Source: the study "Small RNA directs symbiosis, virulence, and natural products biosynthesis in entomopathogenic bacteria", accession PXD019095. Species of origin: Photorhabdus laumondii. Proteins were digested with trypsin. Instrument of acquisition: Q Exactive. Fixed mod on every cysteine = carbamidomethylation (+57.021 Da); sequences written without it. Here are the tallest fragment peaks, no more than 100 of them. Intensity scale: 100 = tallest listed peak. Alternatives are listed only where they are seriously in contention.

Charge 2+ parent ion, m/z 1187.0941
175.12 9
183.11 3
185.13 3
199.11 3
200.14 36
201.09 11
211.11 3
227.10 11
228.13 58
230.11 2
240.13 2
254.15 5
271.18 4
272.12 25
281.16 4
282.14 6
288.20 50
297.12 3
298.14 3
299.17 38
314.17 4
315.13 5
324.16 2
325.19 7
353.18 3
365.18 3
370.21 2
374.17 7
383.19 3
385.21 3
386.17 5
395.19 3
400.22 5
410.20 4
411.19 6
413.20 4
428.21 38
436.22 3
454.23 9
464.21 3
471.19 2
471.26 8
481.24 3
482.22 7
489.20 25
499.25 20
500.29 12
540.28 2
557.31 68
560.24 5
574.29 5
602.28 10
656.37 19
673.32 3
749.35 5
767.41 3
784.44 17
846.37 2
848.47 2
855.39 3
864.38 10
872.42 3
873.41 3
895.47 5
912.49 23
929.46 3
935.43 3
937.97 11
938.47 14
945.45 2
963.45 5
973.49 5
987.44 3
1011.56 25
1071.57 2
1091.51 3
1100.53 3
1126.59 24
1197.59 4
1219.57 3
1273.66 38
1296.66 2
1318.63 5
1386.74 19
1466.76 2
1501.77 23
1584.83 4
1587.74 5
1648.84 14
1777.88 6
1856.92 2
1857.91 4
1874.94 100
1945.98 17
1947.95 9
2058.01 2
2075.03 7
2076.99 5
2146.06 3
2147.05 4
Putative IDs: {"NLAEAPEFDIFDVQQVGPDLR": "confident, 99%"}
Formula: C106H161N27O35 | Precursor mass error: +3.7 ppm | Bonds covered: 18 of 20 | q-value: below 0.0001 | From protein: Riboflavin biosynthesis protein RibD (ribD, A0A6L9JQX8) | Position in protein: 335-355 | Residues whose order the peaks leave open: N1-L2, P18-D19
Explained peaks:
175.12	y1+
185.13	internal LA
199.11	internal PE-CO
200.14	a2+
201.09	internal AE
211.11	b2-NH3+
227.10	internal PE
228.13	b2+
254.15	internal VGP
271.18	a3+
272.12	internal AEA
281.16	b3-H2O+
282.14	b3-NH3+
288.20	y2+
298.14	internal EAP
299.17	b3+
314.17	internal LAE
374.17	internal PEF
383.19	internal GPDL
385.21	internal LAEA
400.22	a4+
410.20	b4-H2O+
411.19	b4-NH3+
428.21	b4+
471.26	a5+
481.24	b5-H2O+
482.22	b5-NH3+
489.20	internal PEFD
499.25	b5+
500.29	y4+
540.28	y5-NH3+
557.31	y5+
602.28	internal PEFDI
656.37	y6+
749.35	internal PEFDIF
784.44	y7+
855.39	b8-NH3+
872.42	b8+
873.41	b8+ isotope
895.47	y8-NH3+
912.49	y8+
929.46	y16-NH3++
937.97	y16++
938.47	y16++ isotope
973.49	y17++
987.44	b9+
1011.56	y9+
1100.53	b10+
1126.59	y10+
1273.66	y11+
1386.74	y12+
1501.77	y13+
1648.84	y14+
1777.88	y15+
1857.91	y16-NH3+
1874.94	y16+
1945.98	y17+
2075.03	y18+
2146.06	y19+
2147.05	y19+ isotope